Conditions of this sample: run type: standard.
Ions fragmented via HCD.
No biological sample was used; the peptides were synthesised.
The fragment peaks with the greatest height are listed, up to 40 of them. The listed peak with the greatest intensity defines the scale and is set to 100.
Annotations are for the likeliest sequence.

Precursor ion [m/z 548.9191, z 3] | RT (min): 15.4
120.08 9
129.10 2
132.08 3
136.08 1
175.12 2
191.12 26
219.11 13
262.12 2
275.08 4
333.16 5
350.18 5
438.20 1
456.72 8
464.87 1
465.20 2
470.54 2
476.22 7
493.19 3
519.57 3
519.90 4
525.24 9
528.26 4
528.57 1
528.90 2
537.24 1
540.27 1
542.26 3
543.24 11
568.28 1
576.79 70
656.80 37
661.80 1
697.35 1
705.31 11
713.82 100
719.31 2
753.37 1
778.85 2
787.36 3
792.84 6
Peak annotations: 120.08 (imm(F)), 175.12 (y1), 191.12 (a2), 219.11 (b2), 262.12 (int. FN), 275.08 (int. NC(cam)), 333.16 (b3), 438.20 (y10 3+), 476.22 (y11 3+), 493.19 (b4), 525.24 (y12 3+), 528.26 (y8 2+), 543.24 (precursor-NH3 3+), 568.28 (y9-NH3 2+), 576.79 (y9 2+), 656.80 (y10 2+), 705.31 (y11-NH3 2+), 713.82 (y11 2+), 778.85 (y12-NH3 2+), 787.36 (y12 2+)
ID: AFNC(cam)PSSFHRHER
Conf.: very high
Formula: C70H101N25O20S
Precursor mass error: -1.3 ppm
Share of listed intensity explained: 86%
Backbone bonds with an ion: 6 of 12
Precursor neutral mass: 1643.735 Da
Residues whose order the peaks leave open: S6-E12